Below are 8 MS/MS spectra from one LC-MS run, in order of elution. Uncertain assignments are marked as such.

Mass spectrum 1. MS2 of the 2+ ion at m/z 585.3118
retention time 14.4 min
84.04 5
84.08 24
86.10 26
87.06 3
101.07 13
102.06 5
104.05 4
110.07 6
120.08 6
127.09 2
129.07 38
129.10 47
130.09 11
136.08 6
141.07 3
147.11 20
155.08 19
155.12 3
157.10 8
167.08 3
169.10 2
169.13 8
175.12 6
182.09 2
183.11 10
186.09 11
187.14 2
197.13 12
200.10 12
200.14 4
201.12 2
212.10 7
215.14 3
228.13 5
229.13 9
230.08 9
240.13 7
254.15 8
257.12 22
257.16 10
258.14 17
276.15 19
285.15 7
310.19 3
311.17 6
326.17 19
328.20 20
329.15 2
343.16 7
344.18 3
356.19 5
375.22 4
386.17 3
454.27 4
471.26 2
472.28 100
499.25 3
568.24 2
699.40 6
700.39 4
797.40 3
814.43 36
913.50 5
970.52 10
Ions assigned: 84.04 immonium E-H2O, 84.08 immonium K-NH3, 86.10 immonium L/I, 87.06 immonium N, 101.07 a2, 102.06 immonium E, 129.07 b2, 129.10 y1-H2O, 130.09 y1-NH3, 147.11 y1, 157.10 int GV, 169.13 int PV-CO, 182.09 b3-H2O, 186.09 int GAG, 197.13 int PV, 200.10 b3, 200.14 int NI-CO, 228.13 int NI, 229.13 a4, 230.08 int N[+0.9840]N, 257.12 b4, 258.14 y2-H2O, 276.15 y2, 285.15 int GAGV, 326.17 int PVE, 328.20 a5, 329.15 int VN[+0.9840]N, 343.16 int N[+0.9840]NI, 356.19 b5, 375.22 y3, 386.17 int GVN[+0.9840]N, 454.27 y4-H2O, 472.28 y4, 568.24 b7-NH3, 699.40 y6, 797.40 y7-NH3, 814.43 y7, 913.50 y8, 970.52 y9
Sequence: AGAGVN[+0.9840]NIPVEK
Probability correct: 80%
Not ruled out: AGAGVNN[+0.9840]IPVEK (20%)

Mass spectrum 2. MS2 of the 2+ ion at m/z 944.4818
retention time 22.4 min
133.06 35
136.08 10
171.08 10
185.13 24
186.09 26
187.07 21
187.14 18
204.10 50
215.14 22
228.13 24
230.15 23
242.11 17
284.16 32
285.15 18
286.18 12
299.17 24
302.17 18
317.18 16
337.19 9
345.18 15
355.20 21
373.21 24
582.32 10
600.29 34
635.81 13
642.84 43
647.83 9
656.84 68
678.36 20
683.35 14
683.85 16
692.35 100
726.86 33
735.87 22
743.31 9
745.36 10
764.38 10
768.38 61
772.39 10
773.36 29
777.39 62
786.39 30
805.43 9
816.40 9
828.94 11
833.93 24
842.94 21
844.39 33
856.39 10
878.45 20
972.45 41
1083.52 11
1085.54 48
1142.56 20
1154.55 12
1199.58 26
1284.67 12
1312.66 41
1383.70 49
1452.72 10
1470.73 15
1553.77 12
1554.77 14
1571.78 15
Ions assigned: 133.06 y1, 185.13 int LA, 186.09 y2-H2O, 187.07 y2-NH3, 187.14 int TL-CO, 204.10 y2, 215.14 int TL, 228.13 int LGG, 230.15 b2, 284.16 int STL-H2O, 286.18 int TLA, 299.17 y3-H2O, 302.17 int STL, 317.18 y3, 345.18 b3, 373.21 int LAST, 600.29 b12++, 647.83 b13-H2O++, 656.84 b13++, 683.35 b14-H2O++, 683.85 b14-NH3++, 692.35 b14++, 726.86 b15-H2O++, 735.87 b15++, 745.36 a7, 772.39 y16++, 773.36 b7, 777.39 b16-H2O++, 786.39 b16++, 816.40 a8, 833.93 b17-H2O++, 842.94 b17++, 844.39 b8, 878.45 b18++, 972.45 b9, 1085.54 b10, 1142.56 b11, 1199.58 b12, 1284.67 a13, 1312.66 b13, 1383.70 b14, 1452.72 b15-H2O, 1470.73 b15, 1553.77 b16-H2O, 1554.77 b16-H2O M+1, 1571.78 b16
Sequence: TKDSFGHAQLGGLASTLAN
Probability correct: 99%
Modifications: none
Formula: C81H130N24O28
Monoisotopic mass: 1886.9486 Da

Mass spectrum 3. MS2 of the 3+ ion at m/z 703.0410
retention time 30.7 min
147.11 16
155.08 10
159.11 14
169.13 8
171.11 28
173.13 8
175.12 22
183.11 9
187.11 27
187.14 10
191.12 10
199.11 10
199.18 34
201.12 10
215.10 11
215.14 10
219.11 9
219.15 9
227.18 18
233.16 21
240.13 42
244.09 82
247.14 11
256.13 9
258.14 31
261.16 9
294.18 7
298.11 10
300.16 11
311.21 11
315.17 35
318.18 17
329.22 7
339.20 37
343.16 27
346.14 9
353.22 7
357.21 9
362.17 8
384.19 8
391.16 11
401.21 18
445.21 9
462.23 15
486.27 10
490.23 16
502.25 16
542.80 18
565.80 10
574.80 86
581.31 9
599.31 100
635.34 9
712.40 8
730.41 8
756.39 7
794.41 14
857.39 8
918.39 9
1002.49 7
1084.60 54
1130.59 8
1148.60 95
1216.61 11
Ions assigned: 147.11 y1, 240.13 int GLS-H2O, 244.09 b3, 256.13 int PGT, 258.14 int GLS, 315.17 a4, 318.18 int FIG, 329.22 y3-CH4SO, 343.16 b4, 357.21 int GLSV, 362.17 int DVF, 462.23 a5, 490.23 b5, 542.80 y10-CH4SO++, 565.80 y10-H2O++, 574.80 y10++, 730.41 y6-CH4SO, 794.41 y6, 1084.60 y10-CH4SO, 1130.59 y10-H2O, 1148.60 y10
Sequence: GADVFIGLSVPGTVTK[+57.0215]DM[+15.9949]VK
Probability correct: 35%

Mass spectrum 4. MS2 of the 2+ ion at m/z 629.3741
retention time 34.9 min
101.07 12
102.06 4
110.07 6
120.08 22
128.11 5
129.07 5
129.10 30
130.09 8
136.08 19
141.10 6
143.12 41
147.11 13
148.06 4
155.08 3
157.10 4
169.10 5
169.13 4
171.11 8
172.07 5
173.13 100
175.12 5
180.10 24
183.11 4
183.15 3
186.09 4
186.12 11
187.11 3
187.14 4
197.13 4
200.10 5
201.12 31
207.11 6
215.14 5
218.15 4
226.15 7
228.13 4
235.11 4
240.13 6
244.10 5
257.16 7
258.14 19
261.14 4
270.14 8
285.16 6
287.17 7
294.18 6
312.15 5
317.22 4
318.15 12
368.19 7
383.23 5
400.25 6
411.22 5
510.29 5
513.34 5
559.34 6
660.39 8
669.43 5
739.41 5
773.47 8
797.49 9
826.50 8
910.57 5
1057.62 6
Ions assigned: 102.06 immonium E, 148.06 y1, 173.13 a2, 183.11 b2-H2O, 186.09 int GAG, 201.12 b2, 228.13 int VGA, 240.13 b3-H2O, 258.14 b3, 261.14 y2, 285.16 int VGAG, 368.19 b5-H2O, 400.25 int ITK[+57.0215], 513.34 int ITK[+57.0215]L, 559.34 y4, 660.39 y5, 773.47 y6, 1057.62 y10
Sequence: TVGAGVITK[+57.0215]LLE
Probability correct: 75%

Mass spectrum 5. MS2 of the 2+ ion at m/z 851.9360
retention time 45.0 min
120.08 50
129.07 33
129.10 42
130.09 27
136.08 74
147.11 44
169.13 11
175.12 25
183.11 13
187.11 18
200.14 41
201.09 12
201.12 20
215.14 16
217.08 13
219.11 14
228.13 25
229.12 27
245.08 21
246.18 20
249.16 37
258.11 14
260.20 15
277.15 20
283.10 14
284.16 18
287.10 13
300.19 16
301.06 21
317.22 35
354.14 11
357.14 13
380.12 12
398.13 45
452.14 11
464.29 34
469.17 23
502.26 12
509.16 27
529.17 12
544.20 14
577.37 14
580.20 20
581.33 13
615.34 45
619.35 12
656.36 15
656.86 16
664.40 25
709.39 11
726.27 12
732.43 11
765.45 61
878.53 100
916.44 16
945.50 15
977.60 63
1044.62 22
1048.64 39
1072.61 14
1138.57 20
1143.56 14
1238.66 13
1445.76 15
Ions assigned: 120.08 immonium F, 129.07 b2, 129.10 y1-H2O, 130.09 y1-NH3, 147.11 y1, 183.11 int SL-H2O, 201.09 int AE, 201.12 int SL, 215.14 int IT, 217.08 int ED-CO, 219.11 int FA, 245.08 int ED, 246.18 y2, 258.11 b3, 283.10 int N[-17.0265]GQ, 300.19 y3-NH3, 317.22 y3, 354.14 int N[-17.0265]GQA, 398.13 int DN[-17.0265]GQ, 452.14 b5-H2O, 464.29 y4, 509.16 b6-H2O, 577.37 y5, 664.40 y6, 726.27 b8, 765.45 y7, 878.53 y8, 977.60 y9, 1048.64 y10, 1445.76 y14
Sequence: GAEDN[-17.0265]GQAVITSLFAVK
Probability correct: 50%
Not ruled out: GAEDNGQ[-17.0265]AVITSLFAVK (25%)

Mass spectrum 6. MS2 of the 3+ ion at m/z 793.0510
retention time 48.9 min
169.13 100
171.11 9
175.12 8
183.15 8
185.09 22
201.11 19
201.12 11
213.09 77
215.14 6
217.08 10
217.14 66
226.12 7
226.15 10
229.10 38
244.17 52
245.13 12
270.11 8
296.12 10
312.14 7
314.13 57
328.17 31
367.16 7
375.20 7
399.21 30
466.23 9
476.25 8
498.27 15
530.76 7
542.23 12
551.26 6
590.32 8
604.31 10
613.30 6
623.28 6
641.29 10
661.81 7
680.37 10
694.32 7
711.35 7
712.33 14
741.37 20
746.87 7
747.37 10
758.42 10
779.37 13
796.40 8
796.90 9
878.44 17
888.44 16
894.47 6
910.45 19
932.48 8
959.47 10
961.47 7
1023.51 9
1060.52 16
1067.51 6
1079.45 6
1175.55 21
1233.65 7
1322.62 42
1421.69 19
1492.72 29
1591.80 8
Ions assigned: 217.14 a2, 226.15 y2-H2O, 244.17 y2, 245.13 b2, 296.12 int PN[+0.9840]T-H2O, 314.13 int PN[+0.9840]T, 328.17 int PMV, 375.20 y3, 399.21 int PMVA, 476.25 y4, 498.27 int PMVAV, 530.76 y9++, 542.23 int PN[+0.9840]TPM, 604.31 y5, 641.29 int PN[+0.9840]TPMV, 661.81 y11++, 711.35 y12++, 741.37 y6, 746.87 y13++, 747.37 y13++ M+1, 796.40 y14++, 796.90 y14++ M+1, 888.44 y7, 910.45 y16++, 959.47 y8, 1060.52 y9, 1175.55 y10, 1322.62 y11, 1421.69 y12, 1492.72 y13, 1591.80 y14
Sequence: LMPN[+0.9840]TPMVAVFDTAFHQTMPK
Probability correct: 90%
Modifications: deamidation on N4
Formula: C107H165N25O30S3
Monoisotopic mass: 2376.1316 Da

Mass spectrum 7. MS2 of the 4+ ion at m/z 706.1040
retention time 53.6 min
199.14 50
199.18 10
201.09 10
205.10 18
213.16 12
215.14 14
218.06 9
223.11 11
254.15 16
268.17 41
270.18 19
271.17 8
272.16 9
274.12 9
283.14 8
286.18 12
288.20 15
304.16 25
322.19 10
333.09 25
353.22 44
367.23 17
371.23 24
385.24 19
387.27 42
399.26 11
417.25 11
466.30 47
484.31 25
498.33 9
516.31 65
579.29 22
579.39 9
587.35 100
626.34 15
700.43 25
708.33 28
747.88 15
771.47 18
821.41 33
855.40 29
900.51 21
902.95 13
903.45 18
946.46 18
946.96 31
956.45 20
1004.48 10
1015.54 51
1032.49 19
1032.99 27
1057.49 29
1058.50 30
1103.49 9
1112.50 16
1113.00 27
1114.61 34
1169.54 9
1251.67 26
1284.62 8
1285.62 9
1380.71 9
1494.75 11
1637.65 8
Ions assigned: 199.14 b2, 201.09 int EA, 213.16 int VL, 215.14 int TI, 218.06 int C[+57.0215]G, 254.15 int VAT-H2O, 268.17 int ATI-H2O, 270.18 b3, 271.17 y2-NH3, 272.16 int VAT, 274.12 int IC[+57.0215], 286.18 int ATI, 288.20 y2, 333.09 int C[+57.0215]GD, 353.22 b4-H2O, 371.23 b4, 385.24 int VATI, 387.27 y3, 399.26 int ATII, 466.30 b5-H2O, 484.31 b5, 516.31 y4, 579.39 b6-H2O, 587.35 y5, 626.34 y11++, 700.43 y6, 747.88 y13++, 771.47 y7, 821.41 y14++, 900.51 y8, 902.95 y15++, 903.45 y15++ M+1, 946.46 y16++, 946.96 y16++ M+1, 1015.54 y9, 1032.49 y18++, 1032.99 y18++ M+1, 1103.49 y19-H2O++, 1112.50 y19++, 1113.00 y19++ M+1, 1114.61 y10, 1251.67 y11, 1380.71 y12, 1494.75 y13
Sequence: VVATIIC[+57.0215]GDSYFNEHVDEALAEVLR picked at isotope +1
Probability correct: 99%
Modifications: carbamidomethylation on C7
Formula: C124H194N32O41S
Monoisotopic mass: 2819.3800 Da

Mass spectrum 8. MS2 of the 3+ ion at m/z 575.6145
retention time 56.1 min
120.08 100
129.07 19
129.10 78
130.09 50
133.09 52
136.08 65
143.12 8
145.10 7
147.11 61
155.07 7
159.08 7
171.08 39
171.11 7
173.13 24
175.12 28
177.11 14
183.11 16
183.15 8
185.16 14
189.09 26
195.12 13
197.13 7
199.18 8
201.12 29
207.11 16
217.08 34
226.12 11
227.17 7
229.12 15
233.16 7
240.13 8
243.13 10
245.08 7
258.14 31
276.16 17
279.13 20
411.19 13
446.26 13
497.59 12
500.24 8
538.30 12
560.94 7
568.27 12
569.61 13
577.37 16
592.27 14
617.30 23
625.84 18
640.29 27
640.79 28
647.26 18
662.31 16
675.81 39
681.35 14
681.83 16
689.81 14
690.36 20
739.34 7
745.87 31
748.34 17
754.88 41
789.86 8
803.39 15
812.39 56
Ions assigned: 129.10 y1-H2O, 130.09 y1-NH3, 147.11 y1, 189.09 a2, 217.08 b2, 258.14 y2-H2O, 276.16 y2, 446.26 y4, 569.61 precursor-H2O+++, 625.84 y11++, 681.35 y12-H2O++, 690.36 y12++, 745.87 y13-H2O++, 754.88 y13++, 803.39 y14-H2O++, 812.39 y14++
Sequence: TDEEAIQVILEAVEK, carrying a calcium ion in place of two protons (+37.947 Da) at an undetermined site
Probability correct: 90%

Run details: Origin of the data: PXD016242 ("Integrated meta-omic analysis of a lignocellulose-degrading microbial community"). Experimental condition: organism: SEM1b microbial consortium (Ruminiclostridium thermocellum, Coprothermobacter proteolyticus, Methanothermobacter thermautotrophicus and others); material: cells from culture; medium: spruce cellulose medium; time: 13 h. Protein digestion was performed with trypsin. Instrument = Q Exactive; fragmentation = HCD.